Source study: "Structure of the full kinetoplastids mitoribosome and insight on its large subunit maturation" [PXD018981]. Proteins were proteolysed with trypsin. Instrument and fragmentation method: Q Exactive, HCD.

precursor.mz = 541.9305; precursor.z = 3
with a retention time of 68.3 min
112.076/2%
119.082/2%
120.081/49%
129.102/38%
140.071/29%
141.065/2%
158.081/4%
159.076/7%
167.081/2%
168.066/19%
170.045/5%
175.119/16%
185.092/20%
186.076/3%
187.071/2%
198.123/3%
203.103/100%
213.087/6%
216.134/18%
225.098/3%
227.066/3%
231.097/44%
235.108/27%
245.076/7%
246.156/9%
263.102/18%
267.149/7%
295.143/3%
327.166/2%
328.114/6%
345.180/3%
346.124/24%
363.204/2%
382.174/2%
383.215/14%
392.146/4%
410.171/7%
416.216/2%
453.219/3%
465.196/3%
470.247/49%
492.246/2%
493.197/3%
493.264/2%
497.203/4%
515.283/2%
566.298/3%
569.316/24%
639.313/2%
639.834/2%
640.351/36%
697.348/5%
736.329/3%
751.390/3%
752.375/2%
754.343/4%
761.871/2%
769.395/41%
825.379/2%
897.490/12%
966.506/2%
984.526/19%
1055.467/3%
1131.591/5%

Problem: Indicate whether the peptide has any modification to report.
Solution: No reportable modification.

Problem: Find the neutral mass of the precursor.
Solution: The calculation (m/z − 1.00728) × 3 returns 1622.770 Da.

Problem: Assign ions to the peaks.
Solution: 175.119 y1, 246.156 y2, 383.215 y3, 470.247 y4, 569.316 y5, 640.351 y6, 769.395 y7, 897.490 y8, 984.526 y9, 1131.591 y10, 566.298 y10(2+), 639.834 y11(2+), 697.348 y12(2+), 761.871 y13(2+), 231.097 b2, 346.124 b3, 493.197 b4, 1055.467 b9, 453.219 y4-NH3, 751.390 y7-H2O, 752.375 y7-NH3, 966.506 y9-H2O, 213.087 b2-H2O, 328.114 b3-H2O, 203.103 a2, 465.196 a4, 198.123 int. SK-H2O, 216.134 int. SK, 225.098 int. SH, 227.066 int. ED-H2O, 235.108 int. FS, 245.076 int. ED, 263.102 int. DF, 267.149 int. FF-CO, 295.143 int. FF, 363.204 int. FSK, 382.174 int. FFS, 392.146 int. EDF, 410.171 int. DFF, 416.216 int. SKEA, 492.246 int. FSKE, 497.203 int. DFFS, 120.081 F immonium

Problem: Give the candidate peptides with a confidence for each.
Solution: TEDFFSKEAVSHAR (99%)